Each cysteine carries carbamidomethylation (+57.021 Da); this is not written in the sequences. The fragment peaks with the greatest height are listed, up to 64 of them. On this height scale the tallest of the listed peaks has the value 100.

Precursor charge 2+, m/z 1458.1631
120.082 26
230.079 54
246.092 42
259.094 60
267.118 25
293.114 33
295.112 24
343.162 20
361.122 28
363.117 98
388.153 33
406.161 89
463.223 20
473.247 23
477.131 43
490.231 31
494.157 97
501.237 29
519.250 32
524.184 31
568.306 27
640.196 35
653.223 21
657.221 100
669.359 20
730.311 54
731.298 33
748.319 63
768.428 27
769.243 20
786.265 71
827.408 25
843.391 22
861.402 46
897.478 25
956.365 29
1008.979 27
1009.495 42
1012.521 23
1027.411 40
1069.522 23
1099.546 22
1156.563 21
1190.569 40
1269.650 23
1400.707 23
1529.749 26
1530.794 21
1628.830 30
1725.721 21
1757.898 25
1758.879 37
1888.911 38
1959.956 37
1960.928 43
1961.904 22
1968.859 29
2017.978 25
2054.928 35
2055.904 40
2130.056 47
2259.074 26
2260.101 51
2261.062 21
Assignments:
y3 +NDD: 363.117
y4 +M: 494.157
y5 +Y: 657.221
y6 +E: 786.265
y8 +GI: 956.365
y9 +A: 1027.411
y15: 1725.721
y19: 2054.928
b2 +EE: 259.094
b3 +F: 406.161
b4 +I: 519.250
b6 +ND: 748.319
b7 +I: 861.402
b11: 1190.569
b13 +PL: 1400.707
b14 +E: 1529.749
b15 +V: 1628.830
b17 +EM: 1888.911
b18 +A: 1959.956
b19++ +G: 1008.979
b20 +I: 2130.056
b21 +E: 2259.074
y4-NH3: 477.131
y5-NH3: 640.196
y6-NH3: 769.243
b3-H2O: 388.153
b4-H2O: 501.237
b6-H2O: 730.311
b6-NH3: 731.298
b7-H2O: 843.391
int. ND: 230.079
int. MN: 246.092
int. YM-CO: 267.118
int. EY: 293.114
int. YM: 295.112
int. IND: 343.162
int. MND: 361.122
int. GIEY: 463.223
int. FIND: 490.231
int. YMND: 524.184
imm(F): 120.082
Candidate sequences: {"EEFINDISGGKPLEVEMAGIEYMNDD": "high"}
Mods: none
Precursor mass error: +7.8 ppm
Share of listed intensity explained: 73%
Backbone bonds with an ion: 16 of 25
Protein: Activating signal cointegrator 1 complex subunit 1 (ASCC1, Q8N9N2)
Precursor neutral mass: 2914.312 Da

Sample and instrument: Sample source (organism): Homo sapiens. Fragmentation method: HCD.